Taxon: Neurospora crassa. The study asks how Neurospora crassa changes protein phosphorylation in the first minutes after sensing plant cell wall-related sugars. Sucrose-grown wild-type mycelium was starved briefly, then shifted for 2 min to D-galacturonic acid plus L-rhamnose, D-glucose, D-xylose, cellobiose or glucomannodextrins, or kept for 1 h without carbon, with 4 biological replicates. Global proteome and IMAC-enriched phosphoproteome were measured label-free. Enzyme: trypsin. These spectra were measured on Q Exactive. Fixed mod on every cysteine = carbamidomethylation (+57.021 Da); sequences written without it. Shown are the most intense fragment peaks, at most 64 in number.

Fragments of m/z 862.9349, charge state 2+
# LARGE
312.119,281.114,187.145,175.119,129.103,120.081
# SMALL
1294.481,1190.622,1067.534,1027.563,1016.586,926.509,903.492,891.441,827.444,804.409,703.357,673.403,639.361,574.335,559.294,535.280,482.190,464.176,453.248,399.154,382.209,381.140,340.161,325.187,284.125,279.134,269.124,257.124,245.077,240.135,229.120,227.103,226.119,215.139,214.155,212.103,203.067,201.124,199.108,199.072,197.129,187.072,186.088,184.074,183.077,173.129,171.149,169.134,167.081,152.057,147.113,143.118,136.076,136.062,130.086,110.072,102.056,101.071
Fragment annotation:
m/z 175.119: y1 +R
m/z 703.357: y7
m/z 804.409: y8 +T
m/z 891.441: y9 +S
m/z 215.139: b2 +TL
m/z 1190.622: b13
m/z 639.361: y7-CH4SO
m/z 827.444: y9-CH4SO
m/z 926.509: y10-CH4SO
m/z 1027.563: y11-CH4SO
m/z 197.129: b2-H2O
m/z 325.187: b4-H2O
m/z 382.209: b5-H2O
m/z 453.248: b6-H2O
m/z 187.145: a2
m/z 136.076: immonium Y
Best candidate: TLAGGAYTVSTPAAAAM[Oxidation]R
Certainty: 90%
Also possible: none
PTMs: oxidation on M17
Chemical formula: C73H121N21O25S
Monoisotopic mass: 1723.8563 Da
Mass error: -0.6 ppm
Share of listed intensity explained: 26%